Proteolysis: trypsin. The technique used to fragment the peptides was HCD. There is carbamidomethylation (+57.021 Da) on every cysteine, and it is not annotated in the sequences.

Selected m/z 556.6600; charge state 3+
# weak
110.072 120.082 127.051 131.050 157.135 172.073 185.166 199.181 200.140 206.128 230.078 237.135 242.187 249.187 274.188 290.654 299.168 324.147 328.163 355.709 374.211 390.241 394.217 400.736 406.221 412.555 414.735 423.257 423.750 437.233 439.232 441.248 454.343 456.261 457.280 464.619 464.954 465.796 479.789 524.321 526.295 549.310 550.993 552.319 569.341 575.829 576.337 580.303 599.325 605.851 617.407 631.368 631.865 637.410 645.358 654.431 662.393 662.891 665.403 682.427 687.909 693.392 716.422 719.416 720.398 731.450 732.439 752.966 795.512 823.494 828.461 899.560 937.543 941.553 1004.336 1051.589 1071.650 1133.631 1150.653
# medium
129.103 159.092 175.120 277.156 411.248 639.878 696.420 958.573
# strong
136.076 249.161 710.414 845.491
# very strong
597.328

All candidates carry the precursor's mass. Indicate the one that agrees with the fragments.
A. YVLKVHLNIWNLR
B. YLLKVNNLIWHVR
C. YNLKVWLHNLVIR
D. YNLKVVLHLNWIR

YLLKVNNLIWHVR, labeled B.

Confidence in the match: 0.90
Assignments: 175.120 y1; 274.188 y2; 411.248 y3; 206.128 y3²⁺; 597.328 y4; 299.168 y4²⁺; 710.414 y5; 355.709 y5²⁺; 823.494 y6; 937.543 y7; 1051.589 y8; 526.295 y8²⁺; 1150.653 y9; 575.829 y9²⁺; 639.878 y10²⁺; 696.420 y11²⁺; 464.619 y11³⁺; 752.966 y12²⁺; 277.156 b2; 390.241 b3; 617.407 b5; 731.450 b6; 845.491 b7; 958.573 b8; 479.789 b8²⁺; 1071.650 b9; 394.217 y3-NH3; 580.303 y4-NH3; 290.654 y4-NH3²⁺; 693.392 y5-NH3; 1133.631 y9-NH3; 631.368 y10-NH3²⁺; 687.909 y11-NH3²⁺; 828.461 b7-NH3; 414.735 b7-NH3²⁺; 941.553 b8-NH3; 249.161 a2; 550.993 precursor-NH3³⁺; 237.135 int HV; 242.187 int LK; 324.147 int WH; 328.163 int VNN; 437.233 int IWH; 441.248 int VNNL; 454.343 int LLKV; 456.261 int KVNN; 110.072 Imm-H; 136.076 Imm-Y; 159.092 Imm-W; 464.954 y11³⁺ 13C; 631.865 y10-NH3²⁺ 13C